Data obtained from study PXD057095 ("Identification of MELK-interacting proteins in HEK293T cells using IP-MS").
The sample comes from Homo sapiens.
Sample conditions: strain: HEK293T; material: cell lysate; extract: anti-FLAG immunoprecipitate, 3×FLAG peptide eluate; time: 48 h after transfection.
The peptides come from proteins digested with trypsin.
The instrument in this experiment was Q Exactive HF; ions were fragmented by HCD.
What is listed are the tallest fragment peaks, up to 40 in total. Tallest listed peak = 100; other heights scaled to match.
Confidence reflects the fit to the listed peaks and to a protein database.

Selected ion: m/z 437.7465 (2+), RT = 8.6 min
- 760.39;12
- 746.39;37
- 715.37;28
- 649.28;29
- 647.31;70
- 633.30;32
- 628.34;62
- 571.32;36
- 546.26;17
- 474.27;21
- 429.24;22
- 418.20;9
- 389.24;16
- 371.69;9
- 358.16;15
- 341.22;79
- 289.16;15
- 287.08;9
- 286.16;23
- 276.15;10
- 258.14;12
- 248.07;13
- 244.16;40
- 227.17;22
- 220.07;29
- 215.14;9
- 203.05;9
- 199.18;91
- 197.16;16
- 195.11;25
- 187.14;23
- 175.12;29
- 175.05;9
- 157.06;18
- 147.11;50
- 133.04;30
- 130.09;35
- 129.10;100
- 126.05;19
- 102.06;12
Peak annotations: y1-18 129.10; y1 147.11; y6 746.39; y1-17 130.09; y5 633.30; y3 389.24; imm E 102.06; y2-18 258.14; y2 276.15
Candidate: KIEDLEK (90%)
Modified residues: none
Formula: C38H67N9O14
Mass error: -2.6 ppm
Matched intensity: 27%
Backbone bonds with an ion: 5 of 6
Residues whose order the peaks leave open: E3-D4